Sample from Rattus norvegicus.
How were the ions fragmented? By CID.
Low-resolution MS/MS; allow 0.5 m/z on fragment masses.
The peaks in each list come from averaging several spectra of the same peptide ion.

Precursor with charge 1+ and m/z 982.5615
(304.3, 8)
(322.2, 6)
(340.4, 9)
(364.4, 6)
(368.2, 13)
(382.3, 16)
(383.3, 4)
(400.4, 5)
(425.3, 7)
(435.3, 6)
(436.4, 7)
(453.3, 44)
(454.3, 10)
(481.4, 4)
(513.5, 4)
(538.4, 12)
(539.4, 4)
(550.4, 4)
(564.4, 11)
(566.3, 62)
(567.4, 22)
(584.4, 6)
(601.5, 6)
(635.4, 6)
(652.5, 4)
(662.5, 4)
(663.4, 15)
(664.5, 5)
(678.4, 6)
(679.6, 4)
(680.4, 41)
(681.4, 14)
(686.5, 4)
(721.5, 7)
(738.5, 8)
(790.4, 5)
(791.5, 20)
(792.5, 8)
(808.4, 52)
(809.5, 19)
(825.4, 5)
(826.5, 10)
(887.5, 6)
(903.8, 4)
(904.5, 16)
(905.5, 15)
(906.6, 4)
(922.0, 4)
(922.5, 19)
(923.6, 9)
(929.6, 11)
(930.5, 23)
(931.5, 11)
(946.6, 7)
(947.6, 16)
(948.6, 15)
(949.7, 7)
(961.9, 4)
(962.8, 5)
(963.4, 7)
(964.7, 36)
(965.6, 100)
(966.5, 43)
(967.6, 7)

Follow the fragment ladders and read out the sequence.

A neutral mass of 981.554 Da follows from the precursor at m/z 982.5615 with charge 1+.

b ladder, starting at 1.007 for a proton, read from the N-terminus:
b 382.3: +381.3 = residues not identified by this step
b 453.3: +71.0 = A
b 566.3: +113.0 = L/I
b 680.4: +114.1 = N
b 808.4: +128.0 = K/Q
From the last b ion to the whole peptide (MH+ - H2O): 156.2 = R

Result: <gap 381.3>ALN(K/Q)R, incomplete where a mass is shown. Any L could be I.

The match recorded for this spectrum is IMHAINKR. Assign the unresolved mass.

381.3 Da is IMH, whose residues add up to 381.183.
Its calculated mass is 981.554 Da, and the precursor gives 981.554.

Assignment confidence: secure
What each peak is:
382.3: b3
383.3: b3 iso1
435.3: b4-H2O
453.3: b4
454.3: b4 iso1
538.4: a5
566.3: b5
567.4: b5 iso1
680.4: b6
681.4: b6 iso1
738.5: y6
808.4: b7
809.5: b7 iso1
964.7: precursor-H2O
965.6: precursor-NH3